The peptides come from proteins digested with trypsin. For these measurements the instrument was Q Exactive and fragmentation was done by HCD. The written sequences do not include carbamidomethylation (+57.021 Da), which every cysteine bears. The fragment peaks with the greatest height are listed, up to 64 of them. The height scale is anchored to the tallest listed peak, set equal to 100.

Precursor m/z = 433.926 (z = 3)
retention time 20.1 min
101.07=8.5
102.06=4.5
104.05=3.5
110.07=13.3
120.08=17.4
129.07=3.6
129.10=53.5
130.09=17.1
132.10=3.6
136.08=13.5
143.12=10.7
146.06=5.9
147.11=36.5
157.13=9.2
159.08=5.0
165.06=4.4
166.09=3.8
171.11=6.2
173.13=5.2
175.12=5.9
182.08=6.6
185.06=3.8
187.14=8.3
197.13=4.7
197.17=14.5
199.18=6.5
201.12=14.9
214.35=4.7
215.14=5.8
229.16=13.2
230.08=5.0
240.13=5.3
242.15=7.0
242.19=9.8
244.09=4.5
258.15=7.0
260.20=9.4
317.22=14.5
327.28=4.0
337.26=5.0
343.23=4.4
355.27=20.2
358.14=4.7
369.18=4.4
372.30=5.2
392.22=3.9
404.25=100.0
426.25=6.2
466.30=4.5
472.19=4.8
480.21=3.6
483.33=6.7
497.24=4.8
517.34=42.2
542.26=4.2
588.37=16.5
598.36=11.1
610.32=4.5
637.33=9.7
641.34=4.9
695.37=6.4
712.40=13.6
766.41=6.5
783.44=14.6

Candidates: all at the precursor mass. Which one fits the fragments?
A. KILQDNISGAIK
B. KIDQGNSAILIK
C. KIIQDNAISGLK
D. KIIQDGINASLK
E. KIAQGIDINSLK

(C)
Tally of matched b and y ions: 8 for A, 4 for B, 13 for C, 6 for D and 3 for E.

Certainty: 99%
Peak annotations: 101.07 = imm(Q), 129.10 = y1-18, 130.09 = y1-17, 143.12 = int GL-28, 147.11 = y1, 171.11 = int GL, 173.13 = int IS-28, 201.12 = int IS, 230.08 = int DN, 240.13 = int ISG-18, 242.15 = int IQ, 242.19 = b2, 244.09 = int QD, 258.15 = int ISG, 260.20 = y2, 317.22 = y3, 327.28 = a3, 337.26 = b3-18, 355.27 = b3, 358.14 = int QDN, 392.22 = b7^2+, 404.25 = y4, 466.30 = b4-17, 483.33 = b4, 517.34 = y5, 588.37 = y6, 598.36 = b5, 695.37 = b6-17, 712.40 = b6, 766.41 = b7-17, 783.44 = b7